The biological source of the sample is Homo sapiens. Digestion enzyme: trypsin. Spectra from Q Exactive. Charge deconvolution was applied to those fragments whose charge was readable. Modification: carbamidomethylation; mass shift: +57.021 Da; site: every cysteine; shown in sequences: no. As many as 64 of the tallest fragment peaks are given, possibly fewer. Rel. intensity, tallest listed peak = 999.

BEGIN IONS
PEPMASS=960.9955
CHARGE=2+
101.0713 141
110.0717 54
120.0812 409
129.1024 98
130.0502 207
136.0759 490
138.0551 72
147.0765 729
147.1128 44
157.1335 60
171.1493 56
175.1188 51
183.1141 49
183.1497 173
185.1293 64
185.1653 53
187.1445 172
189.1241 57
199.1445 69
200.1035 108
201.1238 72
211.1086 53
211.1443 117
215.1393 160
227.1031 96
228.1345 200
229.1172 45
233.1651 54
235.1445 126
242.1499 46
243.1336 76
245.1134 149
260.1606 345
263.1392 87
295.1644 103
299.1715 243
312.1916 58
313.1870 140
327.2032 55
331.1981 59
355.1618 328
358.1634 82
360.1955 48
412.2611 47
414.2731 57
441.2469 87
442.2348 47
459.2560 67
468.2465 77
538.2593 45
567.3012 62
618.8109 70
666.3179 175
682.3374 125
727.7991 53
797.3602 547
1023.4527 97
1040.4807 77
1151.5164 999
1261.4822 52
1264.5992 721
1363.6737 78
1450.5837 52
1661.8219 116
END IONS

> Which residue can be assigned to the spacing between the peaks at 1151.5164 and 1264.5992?
The separation is 113.0828, consistent with leucine or isoleucine (L/I) at residue mass 113.0841.

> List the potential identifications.
TGIEHGAMPEQIVVQALQ [secure, 98%]

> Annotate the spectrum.
imm. Q 101.0713, imm. H 110.0717, y1-NH3 130.0502, y1 147.0765, internal AL-CO 157.1335, internal VV-CO 171.1493, internal AL 185.1293, internal VV 199.1445, internal QA 200.1035, internal PE 227.1031, internal VQ 228.1345, y2-H2O 242.1499, y2-NH3 243.1336, y2 260.1606, internal VQA 299.1715, y3-H2O 313.1870, internal VVQ 327.2032, y3 331.1981, internal PEQ 355.1618, y4-H2O 441.2469, y4 459.2560, internal PEQI 468.2465, b5 538.2593, b7 666.3179, b13++ 682.3374, b8 797.3602, b10 1023.4527, b11 1151.5164, b12 1264.5992, b13 1363.6737, b16 1661.8219

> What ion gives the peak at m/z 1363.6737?
The peak at m/z 1363.6737 comes from b13, that is, the first 13 residues (TGIEHGAMPEQIV), charge 1+.

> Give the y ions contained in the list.
y1, y2, y3 and y4.

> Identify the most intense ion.
m/z 1151.5164 is identified as b11, representing the first 11 residues (TGIEHGAMPEQ), charge 1+.